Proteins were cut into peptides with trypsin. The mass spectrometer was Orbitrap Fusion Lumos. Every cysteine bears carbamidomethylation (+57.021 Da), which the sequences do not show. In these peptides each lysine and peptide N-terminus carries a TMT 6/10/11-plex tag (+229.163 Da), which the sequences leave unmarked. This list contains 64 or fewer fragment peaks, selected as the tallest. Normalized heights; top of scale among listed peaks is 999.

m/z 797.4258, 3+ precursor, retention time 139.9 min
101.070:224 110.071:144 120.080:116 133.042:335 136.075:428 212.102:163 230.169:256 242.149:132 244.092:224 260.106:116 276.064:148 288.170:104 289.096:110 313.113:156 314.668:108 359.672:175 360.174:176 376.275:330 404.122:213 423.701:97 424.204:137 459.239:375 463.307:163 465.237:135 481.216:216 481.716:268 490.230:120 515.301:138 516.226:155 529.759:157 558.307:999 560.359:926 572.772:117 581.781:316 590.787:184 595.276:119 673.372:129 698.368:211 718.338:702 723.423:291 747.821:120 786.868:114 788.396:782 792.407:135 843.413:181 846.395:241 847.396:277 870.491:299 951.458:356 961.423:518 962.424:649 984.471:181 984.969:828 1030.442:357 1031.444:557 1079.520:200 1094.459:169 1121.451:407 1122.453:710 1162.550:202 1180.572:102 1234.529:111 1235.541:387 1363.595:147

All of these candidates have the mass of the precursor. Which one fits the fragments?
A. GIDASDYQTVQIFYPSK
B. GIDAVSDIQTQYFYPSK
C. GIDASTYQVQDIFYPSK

Answer: A
How many b and y ions match? 11 for A, 6 for B and 7 for C.

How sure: 99%
Ions assigned:
ion	m/z
y3	560.359
b6	788.396
Imm-Y	136.075
b7	951.458
y1	376.275
y5	870.491
y4	723.423
tag ion	230.169
Imm-Q	101.070
b9-H2O	1162.550
b8	1079.520
y2	463.307
b3	515.301
b5	673.372
Imm-F	120.080
b9	1180.572